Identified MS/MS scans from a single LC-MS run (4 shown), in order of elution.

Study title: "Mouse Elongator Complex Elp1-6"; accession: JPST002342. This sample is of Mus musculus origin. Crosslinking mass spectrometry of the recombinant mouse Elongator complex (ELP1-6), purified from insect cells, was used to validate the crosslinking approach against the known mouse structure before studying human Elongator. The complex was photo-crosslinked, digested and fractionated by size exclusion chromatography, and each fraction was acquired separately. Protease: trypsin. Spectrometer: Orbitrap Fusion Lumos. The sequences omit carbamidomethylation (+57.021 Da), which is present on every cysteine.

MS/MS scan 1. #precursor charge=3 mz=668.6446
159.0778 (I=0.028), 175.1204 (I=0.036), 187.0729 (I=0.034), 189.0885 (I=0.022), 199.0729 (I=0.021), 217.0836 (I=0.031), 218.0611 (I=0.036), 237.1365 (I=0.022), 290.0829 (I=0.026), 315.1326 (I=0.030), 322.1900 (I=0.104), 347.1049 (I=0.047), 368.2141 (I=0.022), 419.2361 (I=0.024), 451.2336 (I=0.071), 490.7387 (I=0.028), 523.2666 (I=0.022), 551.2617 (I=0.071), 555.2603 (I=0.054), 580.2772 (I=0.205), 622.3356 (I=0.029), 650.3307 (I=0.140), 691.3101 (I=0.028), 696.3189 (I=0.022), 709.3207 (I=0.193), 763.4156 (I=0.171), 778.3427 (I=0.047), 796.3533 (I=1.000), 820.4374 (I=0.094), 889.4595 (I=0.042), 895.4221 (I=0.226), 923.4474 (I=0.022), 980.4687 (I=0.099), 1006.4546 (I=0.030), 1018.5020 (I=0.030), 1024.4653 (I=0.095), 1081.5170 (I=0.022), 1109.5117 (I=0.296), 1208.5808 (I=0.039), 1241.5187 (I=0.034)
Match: GEQVHVLGCEVSEEEFR 0.99
Peak annotations: y(6) 796.3533, b(10) 1109.5117, y(7) 895.4221, y(4) 580.2772, y(5) 709.3207, b(7) 763.4156, b(6) 650.3307, y(2) 322.1900, b(9) 980.4687, y(8) 1024.4653, b(8) 820.4374, b(5) 551.2617, y(3) 451.2336, b(10)^2 555.2603, internal-GCE 347.1049, y(6)-H2O 778.3427, b(11) 1208.5808, internal-GC 218.0611, y(1) 175.1204, y(10) 1241.5187, b(2) 187.0729, internal-SE 217.0836, b(3) 315.1326, y(8)-H2O 1006.4546, a(6) 622.3356, y(5)-H2O 691.3101, a(2) 159.0778, b(9)^2 490.7387, internal-CE 290.0829, internal-SE-CO 189.0885, a(5) 523.2666, a(10) 1081.5170, internal-VH 237.1365, internal-SE-H2O 199.0729

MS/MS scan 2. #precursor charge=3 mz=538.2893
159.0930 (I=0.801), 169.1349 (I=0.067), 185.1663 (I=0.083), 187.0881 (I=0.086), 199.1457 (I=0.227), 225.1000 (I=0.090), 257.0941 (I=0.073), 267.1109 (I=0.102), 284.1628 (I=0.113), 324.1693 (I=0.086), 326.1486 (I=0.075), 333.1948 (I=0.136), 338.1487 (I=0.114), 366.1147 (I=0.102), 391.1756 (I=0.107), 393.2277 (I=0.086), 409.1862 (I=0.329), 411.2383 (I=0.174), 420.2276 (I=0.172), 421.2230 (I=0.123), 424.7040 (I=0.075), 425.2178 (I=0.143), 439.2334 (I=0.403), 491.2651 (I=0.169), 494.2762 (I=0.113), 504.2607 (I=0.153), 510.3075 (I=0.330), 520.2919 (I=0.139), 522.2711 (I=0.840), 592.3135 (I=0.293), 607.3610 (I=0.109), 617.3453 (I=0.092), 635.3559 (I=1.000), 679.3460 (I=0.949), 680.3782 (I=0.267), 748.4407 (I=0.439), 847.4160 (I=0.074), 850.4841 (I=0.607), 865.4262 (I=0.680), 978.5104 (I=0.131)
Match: EHAAIILWSTASWK 0.99
Peak annotations: b(6) 635.3559, y(6) 679.3460, b(5) 522.2711, imm W 159.0930, y(7) 865.4262, b(7) 748.4407, b(4) 409.1862, y(5) 592.3135, y(3) 420.2276, y(4) 491.2651, b(5)-H2O 504.2607, y(2) 333.1948, y(8) 978.5104, b(3) 338.1487, a(5) 494.2762, a(6) 607.3610, b(4)-H2O 391.1756, b(2) 267.1109, b(6)-H2O 617.3453, internal-HAAI 393.2277, y(7)-NH3^2 424.7040, y(7)-H2O 847.4160

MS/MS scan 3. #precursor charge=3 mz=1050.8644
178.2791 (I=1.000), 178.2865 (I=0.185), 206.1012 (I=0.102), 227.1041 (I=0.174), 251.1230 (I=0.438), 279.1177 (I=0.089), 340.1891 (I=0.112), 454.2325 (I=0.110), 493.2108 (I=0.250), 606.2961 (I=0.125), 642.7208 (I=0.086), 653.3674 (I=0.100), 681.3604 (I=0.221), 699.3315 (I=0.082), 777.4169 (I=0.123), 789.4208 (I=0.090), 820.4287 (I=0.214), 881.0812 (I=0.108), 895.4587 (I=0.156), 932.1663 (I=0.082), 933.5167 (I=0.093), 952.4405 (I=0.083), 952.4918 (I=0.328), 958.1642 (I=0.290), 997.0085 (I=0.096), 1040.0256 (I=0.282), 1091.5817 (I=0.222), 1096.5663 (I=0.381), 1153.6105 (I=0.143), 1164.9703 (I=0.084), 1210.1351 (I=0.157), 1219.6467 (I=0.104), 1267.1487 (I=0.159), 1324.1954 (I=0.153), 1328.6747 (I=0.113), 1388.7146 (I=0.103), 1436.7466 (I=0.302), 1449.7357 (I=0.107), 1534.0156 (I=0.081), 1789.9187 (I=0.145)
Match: MFPELNNLLSTTPDKTEQGTLTLLCDAK 0.99
Peak annotations: a(2) 251.1230, y(20)^2 1096.5663, y(26)^2 1436.7466, y(26)^3 958.1642, y(19)^2 1040.0256, y(4) 493.2108, y(10) 1091.5817, internal-PELNNL 681.3604, y(7) 820.4287, internal-PE 227.1041, y(23)^2 1267.1487, y(22)^2 1210.1351, y(16)^2 895.4587, y(16) 1789.9187, y(5) 606.2961, internal-PEL 340.1891, internal-PELN 454.2325, y(13) 1449.7357, y(11) 1219.6467, y(8) 933.5167, y(14)^2 789.4208, b(2) 279.1177, internal-PDKTEQ 699.3315

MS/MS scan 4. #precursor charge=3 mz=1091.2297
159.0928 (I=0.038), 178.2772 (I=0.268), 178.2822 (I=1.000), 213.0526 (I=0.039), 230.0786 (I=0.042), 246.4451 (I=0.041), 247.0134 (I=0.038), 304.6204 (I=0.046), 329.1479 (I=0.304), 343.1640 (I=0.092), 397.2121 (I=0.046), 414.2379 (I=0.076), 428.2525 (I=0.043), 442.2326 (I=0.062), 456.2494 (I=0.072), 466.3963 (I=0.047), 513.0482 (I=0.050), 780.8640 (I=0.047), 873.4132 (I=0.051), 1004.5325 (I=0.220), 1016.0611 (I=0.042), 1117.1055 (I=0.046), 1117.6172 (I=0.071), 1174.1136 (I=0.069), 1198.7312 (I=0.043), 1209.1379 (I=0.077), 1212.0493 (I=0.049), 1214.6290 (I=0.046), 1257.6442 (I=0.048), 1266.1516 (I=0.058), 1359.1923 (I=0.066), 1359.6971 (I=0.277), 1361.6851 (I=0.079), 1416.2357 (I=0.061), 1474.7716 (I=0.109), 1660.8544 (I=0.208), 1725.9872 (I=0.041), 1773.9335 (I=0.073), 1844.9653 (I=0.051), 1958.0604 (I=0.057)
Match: VNDLLWNADSSVLAIWLEDLPKEDSSTLK 0.90
Peak annotations: b(3) 329.1479, y(9) 1004.5325, y(14) 1660.8544, y(13) 1474.7716, internal-NDL 343.1640, y(12) 1361.6851, y(22)^2 1209.1379, a(4) 414.2379, y(15) 1773.9335, internal-NDLL 456.2494, y(10) 1117.6172, y(24)^2 1359.1923, b(4) 442.2326, y(23)^2 1266.1516, y(17) 1958.0604, y(16) 1844.9653, y(23)-NH3^2 1257.6442, y(11)-H2O 1214.6290, imm W 159.0928